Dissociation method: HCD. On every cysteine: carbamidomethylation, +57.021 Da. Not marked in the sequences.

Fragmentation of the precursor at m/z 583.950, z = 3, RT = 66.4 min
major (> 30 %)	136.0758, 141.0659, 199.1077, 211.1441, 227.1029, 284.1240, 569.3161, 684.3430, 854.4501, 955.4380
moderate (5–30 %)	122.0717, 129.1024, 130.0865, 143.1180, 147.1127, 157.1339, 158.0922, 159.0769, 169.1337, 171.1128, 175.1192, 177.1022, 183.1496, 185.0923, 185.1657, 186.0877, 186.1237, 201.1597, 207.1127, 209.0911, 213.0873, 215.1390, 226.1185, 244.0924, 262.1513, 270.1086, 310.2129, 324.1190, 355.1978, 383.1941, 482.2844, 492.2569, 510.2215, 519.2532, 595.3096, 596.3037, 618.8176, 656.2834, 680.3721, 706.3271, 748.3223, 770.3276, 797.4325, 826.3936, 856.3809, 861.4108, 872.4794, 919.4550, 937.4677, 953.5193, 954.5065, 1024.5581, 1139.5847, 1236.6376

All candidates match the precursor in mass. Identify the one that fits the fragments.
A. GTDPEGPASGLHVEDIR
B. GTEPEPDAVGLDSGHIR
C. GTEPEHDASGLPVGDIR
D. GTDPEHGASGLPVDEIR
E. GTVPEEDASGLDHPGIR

Answer: B
Ion matches (b and y): 2 for A, 12 for B, 4 for C, 2 for D and 3 for E.

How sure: 0.99
Annotated peaks: {"854.4501": "y8", "284.1240": "PDA internal", "569.3161": "y5", "684.3430": "y6", "141.0659": "b2-18", "1236.6376": "y12", "175.1192": "y1", "618.8176": "y12^2", "953.5193": "y9", "1024.5581": "y10", "270.1086": "b3-18", "159.0769": "b2", "797.4325": "y7", "158.0922": "y1-17", "383.1941": "PDAV internal", "1139.5847": "y11", "482.2844": "y4", "510.2215": "PEPDA internal"}